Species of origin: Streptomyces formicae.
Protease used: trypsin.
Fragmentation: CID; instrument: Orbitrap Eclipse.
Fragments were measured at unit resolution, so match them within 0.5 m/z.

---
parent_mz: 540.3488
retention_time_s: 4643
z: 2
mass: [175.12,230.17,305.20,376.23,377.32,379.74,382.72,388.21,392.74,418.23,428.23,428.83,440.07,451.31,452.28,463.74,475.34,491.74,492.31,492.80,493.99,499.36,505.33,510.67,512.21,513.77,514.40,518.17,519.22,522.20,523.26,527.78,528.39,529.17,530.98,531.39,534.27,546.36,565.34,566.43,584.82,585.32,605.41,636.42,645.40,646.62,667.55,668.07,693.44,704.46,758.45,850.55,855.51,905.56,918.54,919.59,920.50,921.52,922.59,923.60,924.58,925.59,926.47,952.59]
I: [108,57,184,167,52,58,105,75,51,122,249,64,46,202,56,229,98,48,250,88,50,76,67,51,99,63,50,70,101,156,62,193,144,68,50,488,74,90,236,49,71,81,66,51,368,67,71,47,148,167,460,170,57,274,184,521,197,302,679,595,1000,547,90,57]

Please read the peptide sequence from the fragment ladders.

The 2+ precursor ion, m/z 540.3488, has neutral mass 1078.683 Da.

We read the y series from the C-terminus, starting from water plus a proton (19.018):
y1 175.12: +156.10 = R
y ion 534.27: +359.15 = a stretch that the mass alone does not identify
y ion 605.41: +71.14 = A
y ion 704.46: +99.05 = V
Spacing between the final y ion and MH+: 375.23 = A with the terminal +304.21

For the b series, read from the N-terminus and start from a proton (1.007):
b1 376.23: +375.22 = A with the terminal +304.21
b2 475.34: +99.11 = V
b3 546.36: +71.02 = A
b4 645.40: +99.04 = V
b5 758.45: +113.05 = L/I
b6 905.56: +147.11 = F
What is left from the last b ion to MH+ less water: 156.12 = R

Assigned peptide (tmtpro)-AVAVLFR, theoretical mass 1078.682 Da. These steps cannot tell L from I.

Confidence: 0.99
Identified fragments:
531.39  precursor-H2O²⁺
758.45  b5
645.40  b4
905.56  b6
305.20  y2-NH3
376.23  b1
704.46  y6
528.39  b3-H2O
418.23  y3-NH3
175.12  y1
475.34  b2
546.36  b3
534.27  y4
605.41  y5
377.32  b1 iso1